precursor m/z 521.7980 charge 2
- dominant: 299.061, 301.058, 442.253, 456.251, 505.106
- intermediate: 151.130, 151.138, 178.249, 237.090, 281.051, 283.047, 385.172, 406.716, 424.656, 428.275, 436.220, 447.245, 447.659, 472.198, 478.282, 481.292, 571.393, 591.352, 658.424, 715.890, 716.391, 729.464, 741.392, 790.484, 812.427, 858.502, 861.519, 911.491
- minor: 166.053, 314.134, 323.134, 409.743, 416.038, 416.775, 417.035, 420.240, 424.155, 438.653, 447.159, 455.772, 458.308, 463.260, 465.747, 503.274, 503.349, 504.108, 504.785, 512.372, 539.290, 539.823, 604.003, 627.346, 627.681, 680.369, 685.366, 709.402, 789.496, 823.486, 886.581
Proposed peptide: SPEASLRAVL (prob. 99%)
PTMs: none | Formula: C45H79N13O15 | Precursor mass error: -0.4 ppm | Bonds covered: 9 of 9 | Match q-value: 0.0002 | Source protein: Zinc finger and BTB domain-containing protein 40 (ZBTB40, Q9NUA8) | Location: 621-630 | Organism: Homo sapiens | Measured neutral mass: 1041.581 Da | Order not shown by the fragments: none
Interpreted peaks: 456.251 (b9 2+), 812.427 (b8), 658.424 (y6), 406.716 (b8 2+), 911.491 (b9), 729.464 (y7), 447.245 (b9-H2O 2+), 858.502 (y8), 571.393 (y5), 472.198 (b5), 478.282 (y9 2+), 385.172 (b4), 741.392 (b7), 458.308 (y4), 314.134 (b3)

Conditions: In terms of species, the sample is from Homo sapiens. Sample details: material: CD34-enriched hematopoietic progenitor cells from mobilized blood; clinical group: benign (no hematological malignancy); extract: HLA class I peptides (W6/32 immunoaffinity); method: nano-LC-MS/MS, Orbitrap Fusion Lumos, CID, positive. The experiment did not involve protease digestion of the sample. Fragmentation used: CID.